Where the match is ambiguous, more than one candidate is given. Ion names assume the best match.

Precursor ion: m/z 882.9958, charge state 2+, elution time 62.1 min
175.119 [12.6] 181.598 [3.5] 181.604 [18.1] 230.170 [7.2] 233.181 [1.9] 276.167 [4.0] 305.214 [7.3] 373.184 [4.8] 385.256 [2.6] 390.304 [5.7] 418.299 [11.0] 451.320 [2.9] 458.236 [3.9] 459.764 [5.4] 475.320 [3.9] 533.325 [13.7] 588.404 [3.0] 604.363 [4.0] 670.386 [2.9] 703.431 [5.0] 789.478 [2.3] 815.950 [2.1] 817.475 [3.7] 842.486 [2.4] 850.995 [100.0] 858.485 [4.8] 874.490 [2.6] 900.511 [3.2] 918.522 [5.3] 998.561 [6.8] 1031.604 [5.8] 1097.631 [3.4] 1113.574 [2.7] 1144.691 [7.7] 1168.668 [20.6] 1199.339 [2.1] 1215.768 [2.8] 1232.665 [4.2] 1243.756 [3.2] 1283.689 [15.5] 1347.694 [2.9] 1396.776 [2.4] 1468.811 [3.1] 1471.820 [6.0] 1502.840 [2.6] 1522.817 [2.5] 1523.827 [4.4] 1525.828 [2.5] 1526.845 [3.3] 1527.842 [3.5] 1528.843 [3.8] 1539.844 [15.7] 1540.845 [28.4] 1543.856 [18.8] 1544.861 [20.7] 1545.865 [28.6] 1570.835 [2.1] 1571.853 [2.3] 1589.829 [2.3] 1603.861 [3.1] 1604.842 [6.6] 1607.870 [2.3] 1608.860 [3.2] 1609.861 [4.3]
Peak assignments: 175.119 [y(1)], 1232.665 [y(11)], 1347.694 [y(12)], 418.299 [b(1)], 533.325 [b(2)], 604.363 [b(3)], 703.431 [b(4)], 817.475 [b(5)], 918.522 [b(6)], 1031.604 [b(7)], 1144.691 [b(8)], 1243.756 [b(9)], 458.236 [y(4)-CH4SO], 670.386 [y(6)-CH4SO], 998.561 [y(9)-CH4SO], 1097.631 [y(10)-CH4SO], 1168.668 [y(11)-CH4SO], 1283.689 [y(12)-CH4SO], 900.511 [b(6)-H2O], 390.304 [a(1)], 789.478 [a(5)], 1215.768 [a(9)], 850.995 [precursor-CH4SO^2], 874.490 [precursor-NH3^2], 305.214 [cleaved tag]
Leading candidate: (tmtpro)-LDAVNTLLVM(ox)AER
How sure: 99%
PTMs: a TMTpro tag on the N-terminus and oxidation on M10; Formula: C70[13C]7H134N18[15N]2O24S; Bonds covered: 10 of 12; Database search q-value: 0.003; Order taken from the database: M10-E12

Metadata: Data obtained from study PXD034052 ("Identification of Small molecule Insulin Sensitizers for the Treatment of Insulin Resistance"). In terms of species, the sample is from Mus musculus. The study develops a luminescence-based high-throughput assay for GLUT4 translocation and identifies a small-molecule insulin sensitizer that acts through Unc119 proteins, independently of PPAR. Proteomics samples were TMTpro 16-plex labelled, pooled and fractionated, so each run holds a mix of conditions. For digestion, trypsin was used. Mass spectrometer: Orbitrap Eclipse. Fragmentation method: HCD.